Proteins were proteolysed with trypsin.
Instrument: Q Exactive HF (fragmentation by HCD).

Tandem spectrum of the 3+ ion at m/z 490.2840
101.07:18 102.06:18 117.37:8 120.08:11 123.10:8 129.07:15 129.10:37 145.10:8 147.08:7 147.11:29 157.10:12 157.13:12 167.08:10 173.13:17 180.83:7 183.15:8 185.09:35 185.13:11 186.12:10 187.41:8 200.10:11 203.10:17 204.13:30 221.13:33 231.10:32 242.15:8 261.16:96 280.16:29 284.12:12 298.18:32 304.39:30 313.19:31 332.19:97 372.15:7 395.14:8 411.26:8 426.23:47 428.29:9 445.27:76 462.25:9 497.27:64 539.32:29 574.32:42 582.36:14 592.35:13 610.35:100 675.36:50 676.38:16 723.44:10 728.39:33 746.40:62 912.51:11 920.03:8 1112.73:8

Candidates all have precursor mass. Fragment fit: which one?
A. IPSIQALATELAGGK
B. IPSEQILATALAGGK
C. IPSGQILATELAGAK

A, which is IPSIQALATELAGGK.

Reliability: high
Fragment ions: b6 (610.35), y4 (332.19), y3 (261.16), y5 (445.27), PSIQA internal (497.27), y8 (746.40), y7 (675.36), PSIQ internal (426.23), y6 (574.32), y1-H2O (129.10), PS internal (185.09), y8-H2O (728.39), TE internal (231.10), b3 (298.18), IQA internal (313.19), y2 (204.13), b5 (539.32), y1 (147.11), b3-H2O (280.16), E immonium (102.06), Q immonium (101.07), TE-CO internal (203.10), AG internal (129.07), a6 (582.36), b6-H2O (592.35), PS-CO internal (157.10), AL-CO internal (157.13), y10-H2O (912.51), QA internal (200.10), AL internal (185.13), PS-H2O internal (167.08), y2-H2O (186.12), b7 (723.44), a2 (183.15), b4 (411.26), IQ internal (242.15)